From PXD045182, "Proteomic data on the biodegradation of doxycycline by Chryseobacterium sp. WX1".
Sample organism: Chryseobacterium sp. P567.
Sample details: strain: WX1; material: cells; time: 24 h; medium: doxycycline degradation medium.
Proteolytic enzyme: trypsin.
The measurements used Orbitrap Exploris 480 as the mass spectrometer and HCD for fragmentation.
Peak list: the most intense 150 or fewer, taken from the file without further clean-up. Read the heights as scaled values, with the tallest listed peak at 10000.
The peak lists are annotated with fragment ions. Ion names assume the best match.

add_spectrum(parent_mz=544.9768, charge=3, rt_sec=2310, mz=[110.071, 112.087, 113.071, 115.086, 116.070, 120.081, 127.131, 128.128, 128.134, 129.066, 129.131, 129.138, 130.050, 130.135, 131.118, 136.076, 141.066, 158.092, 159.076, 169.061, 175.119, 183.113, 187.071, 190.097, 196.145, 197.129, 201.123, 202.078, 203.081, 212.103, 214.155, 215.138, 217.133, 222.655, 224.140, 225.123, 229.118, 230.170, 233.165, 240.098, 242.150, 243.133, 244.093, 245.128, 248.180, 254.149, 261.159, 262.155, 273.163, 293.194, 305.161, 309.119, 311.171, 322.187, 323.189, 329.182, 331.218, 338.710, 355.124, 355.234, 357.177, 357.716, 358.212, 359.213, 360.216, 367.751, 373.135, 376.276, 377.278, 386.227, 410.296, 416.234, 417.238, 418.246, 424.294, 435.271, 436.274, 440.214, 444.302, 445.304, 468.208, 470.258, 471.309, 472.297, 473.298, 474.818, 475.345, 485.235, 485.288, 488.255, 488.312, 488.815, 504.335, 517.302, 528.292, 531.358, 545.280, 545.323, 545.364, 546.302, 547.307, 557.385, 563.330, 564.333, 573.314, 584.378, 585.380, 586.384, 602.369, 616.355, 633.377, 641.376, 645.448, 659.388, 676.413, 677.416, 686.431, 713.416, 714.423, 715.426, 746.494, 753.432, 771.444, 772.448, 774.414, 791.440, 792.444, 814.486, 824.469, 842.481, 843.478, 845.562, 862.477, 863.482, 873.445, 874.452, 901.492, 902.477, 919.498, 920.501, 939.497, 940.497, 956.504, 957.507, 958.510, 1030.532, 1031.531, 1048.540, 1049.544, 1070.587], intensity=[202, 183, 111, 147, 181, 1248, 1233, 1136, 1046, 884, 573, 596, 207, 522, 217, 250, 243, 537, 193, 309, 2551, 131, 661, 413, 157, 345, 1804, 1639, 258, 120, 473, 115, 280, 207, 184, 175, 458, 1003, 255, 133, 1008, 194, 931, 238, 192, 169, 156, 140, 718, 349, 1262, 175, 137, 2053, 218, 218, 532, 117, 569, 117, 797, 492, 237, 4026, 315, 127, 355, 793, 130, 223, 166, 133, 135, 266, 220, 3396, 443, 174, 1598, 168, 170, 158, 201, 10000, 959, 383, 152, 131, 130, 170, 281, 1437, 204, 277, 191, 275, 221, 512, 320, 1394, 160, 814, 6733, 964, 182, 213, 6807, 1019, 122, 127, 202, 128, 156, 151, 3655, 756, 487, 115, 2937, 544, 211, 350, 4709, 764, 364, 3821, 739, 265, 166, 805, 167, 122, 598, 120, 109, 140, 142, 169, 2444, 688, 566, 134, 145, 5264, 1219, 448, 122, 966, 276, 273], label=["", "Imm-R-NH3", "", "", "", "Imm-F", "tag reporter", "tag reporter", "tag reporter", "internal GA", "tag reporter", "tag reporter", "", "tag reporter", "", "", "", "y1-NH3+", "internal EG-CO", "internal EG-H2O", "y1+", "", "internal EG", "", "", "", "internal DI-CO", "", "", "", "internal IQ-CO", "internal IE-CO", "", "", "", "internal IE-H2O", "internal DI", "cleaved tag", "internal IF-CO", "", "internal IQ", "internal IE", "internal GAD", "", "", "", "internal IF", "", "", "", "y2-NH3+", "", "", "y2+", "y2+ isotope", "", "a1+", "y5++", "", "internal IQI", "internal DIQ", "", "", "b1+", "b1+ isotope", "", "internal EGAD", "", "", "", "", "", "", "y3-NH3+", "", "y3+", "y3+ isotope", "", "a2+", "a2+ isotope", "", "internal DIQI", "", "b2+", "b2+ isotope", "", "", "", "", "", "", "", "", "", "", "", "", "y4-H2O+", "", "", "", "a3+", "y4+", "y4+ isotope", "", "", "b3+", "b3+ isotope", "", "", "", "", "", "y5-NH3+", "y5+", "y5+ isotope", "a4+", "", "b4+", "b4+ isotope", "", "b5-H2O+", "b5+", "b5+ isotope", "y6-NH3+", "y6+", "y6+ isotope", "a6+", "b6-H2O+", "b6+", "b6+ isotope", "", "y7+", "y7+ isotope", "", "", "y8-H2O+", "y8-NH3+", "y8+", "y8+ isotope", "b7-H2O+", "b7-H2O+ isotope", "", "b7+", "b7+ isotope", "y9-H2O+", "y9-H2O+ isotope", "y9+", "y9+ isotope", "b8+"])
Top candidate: (+229.16)-EIIEGADIQIFR
Estimated probability: 0.99
Other contenders: none close
Modifications: a TMT 6/10/11-plex tag on the N-terminus | Chemical formula: C71[13C]4H122N17[15N]O22 | Bonds covered: 11 of 11 | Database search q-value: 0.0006 | From protein: 3-isopropylmalate dehydrogenase (leuB, A0A411DMT0) | Position in protein: 127-138 | Observed mass: 1631.909 Da